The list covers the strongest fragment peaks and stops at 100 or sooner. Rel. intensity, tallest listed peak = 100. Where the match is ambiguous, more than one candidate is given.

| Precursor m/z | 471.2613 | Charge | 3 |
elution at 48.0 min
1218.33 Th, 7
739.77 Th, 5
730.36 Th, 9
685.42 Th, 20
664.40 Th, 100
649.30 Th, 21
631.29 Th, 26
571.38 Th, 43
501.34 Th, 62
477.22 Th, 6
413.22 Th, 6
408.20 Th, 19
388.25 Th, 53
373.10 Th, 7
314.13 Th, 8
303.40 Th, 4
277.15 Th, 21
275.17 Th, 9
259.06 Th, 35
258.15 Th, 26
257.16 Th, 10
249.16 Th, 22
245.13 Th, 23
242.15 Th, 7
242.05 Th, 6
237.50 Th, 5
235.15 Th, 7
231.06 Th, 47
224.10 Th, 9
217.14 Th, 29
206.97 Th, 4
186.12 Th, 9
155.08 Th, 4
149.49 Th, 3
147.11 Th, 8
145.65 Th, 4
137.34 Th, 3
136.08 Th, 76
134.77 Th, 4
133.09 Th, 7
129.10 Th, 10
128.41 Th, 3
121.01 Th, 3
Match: MLYPGSVYLLQK
Match probability: 99%
Modified residues: none; Calculated monoisotopic mass: 1410.7581 Da; Precursor mass error: +2.8 ppm; Matched intensity: 68%; Bond coverage: 8 of 11; Protein match: Phosphatidylserine lipase ABHD16A (ABHD16A, O95870); Position in protein: 220-231
Labelled peaks:
y1: 147.11
y2: 275.17
y3: 388.25
y4: 501.34
y5: 664.40
b2: 245.13
b3: 408.20
b6: 649.30
y1-H2O: 129.10
y2-H2O: 257.16
y2-NH3: 258.15
b6-H2O: 631.29
b7-H2O: 730.36
a2: 217.14
internal PG: 155.08
internal LQ: 242.15
internal LY-CO: 249.16
internal LY: 277.15
imm(Y): 136.08

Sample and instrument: The sample was obtained from Homo sapiens. Enzyme used for proteolysis: trypsin. The peptide ions were fragmented by HCD.